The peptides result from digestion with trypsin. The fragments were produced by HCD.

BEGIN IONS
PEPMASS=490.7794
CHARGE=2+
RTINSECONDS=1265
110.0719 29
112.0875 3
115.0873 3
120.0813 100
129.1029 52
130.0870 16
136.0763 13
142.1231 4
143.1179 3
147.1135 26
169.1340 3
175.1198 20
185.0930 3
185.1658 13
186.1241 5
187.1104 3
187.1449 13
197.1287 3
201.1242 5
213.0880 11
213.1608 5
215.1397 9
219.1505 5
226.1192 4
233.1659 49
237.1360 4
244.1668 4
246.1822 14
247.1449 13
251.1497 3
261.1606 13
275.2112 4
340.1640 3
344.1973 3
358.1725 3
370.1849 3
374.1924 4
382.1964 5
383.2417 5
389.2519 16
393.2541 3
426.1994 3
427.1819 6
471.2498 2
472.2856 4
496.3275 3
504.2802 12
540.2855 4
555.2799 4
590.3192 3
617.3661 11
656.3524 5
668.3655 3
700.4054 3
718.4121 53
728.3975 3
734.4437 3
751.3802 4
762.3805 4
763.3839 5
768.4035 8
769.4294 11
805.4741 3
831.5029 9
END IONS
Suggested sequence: LVDIHEVR
Estimated confidence: 90%
Modified residues: none; Precursor error: -0.8 ppm; Share of listed intensity explained: 13%; Cleavages seen: 3 of 7; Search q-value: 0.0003; Precursor neutral mass: 979.544 Da
Interpreted peaks: 175.1198 -> y1, 540.2855 -> y4, 768.4035 -> y6, 213.1608 -> b2, 751.3802 -> y6-NH3, 185.1658 -> a2, 110.0719 -> immonium H, 112.0875 -> immonium R-NH3
Probable second peptide in the scan: KPDVDIATHIHVK/3 at m/z 491.61, with 147.1135 -> y1, 246.1822 -> y2, 383.2417 -> y3, 496.3275 -> y4, 555.2799 -> b5, 668.3655 -> b6